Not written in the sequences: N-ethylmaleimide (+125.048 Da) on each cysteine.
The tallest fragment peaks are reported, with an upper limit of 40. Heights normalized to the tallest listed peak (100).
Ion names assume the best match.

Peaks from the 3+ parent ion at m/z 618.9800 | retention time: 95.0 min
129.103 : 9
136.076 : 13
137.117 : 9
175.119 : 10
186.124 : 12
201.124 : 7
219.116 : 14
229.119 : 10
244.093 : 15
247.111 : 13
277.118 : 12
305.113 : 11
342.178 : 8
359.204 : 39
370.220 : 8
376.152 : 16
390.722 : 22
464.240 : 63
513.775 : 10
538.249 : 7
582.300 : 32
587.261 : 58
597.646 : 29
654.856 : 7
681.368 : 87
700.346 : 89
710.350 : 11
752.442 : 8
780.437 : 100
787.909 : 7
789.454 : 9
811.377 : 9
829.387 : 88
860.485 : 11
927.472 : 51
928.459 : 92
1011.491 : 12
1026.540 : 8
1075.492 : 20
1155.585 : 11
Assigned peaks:
175.119	y1 +R
359.204	y3 +PS
587.261	y4 +C
700.346	y5 +L
829.387	y6 +E
928.459	y7 +V
1075.492	y8 +M[Oxidation]
538.249	y8++
370.220	b3 +NVR
582.300	b5 +PD
681.368	b6 +V
780.437	b7 +V
390.722	b7++
927.472	b8 +M[Oxidation]
464.240	b8++
1026.540	b9 +V
513.775	b9++
1155.585	b10 +E
342.178	y3-NH3
811.377	y6-H2O
1011.491	y8-CH4SO
186.124	a2
752.442	a7
597.646	precursor-CH4SO+++
201.124	internal-VE-CO
219.116	internal-VM[Oxidation]-CO
229.119	internal-VE
247.111	internal-VM[Oxidation]
376.152	internal-M[Oxidation]VE
Call: NVRPDVVM[Oxidation]VELCPSR (prob. 99%)
Modified residues: oxidation on M8
Formula: C78H131N23O25S2
Calculated mass: 1853.9128 Da
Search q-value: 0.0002
Neutral mass: 1853.918 Da
Residues whose order the peaks leave open: N1-R3, P4-D5, P13-S14

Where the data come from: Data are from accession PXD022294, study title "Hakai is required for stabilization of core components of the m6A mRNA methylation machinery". The origin of the sample is Drosophila melanogaster. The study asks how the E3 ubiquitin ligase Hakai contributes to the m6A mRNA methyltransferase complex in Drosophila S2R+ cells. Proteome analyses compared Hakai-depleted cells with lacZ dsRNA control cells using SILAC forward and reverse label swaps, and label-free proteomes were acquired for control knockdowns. The sample: strain: S2R+; material: cells; silac mix: Hakai knockdown (heavy) vs lacZ control knockdown (light), forward. The protease used was trypsin. Fragmentation by HCD; spectra measured on Q Exactive Plus.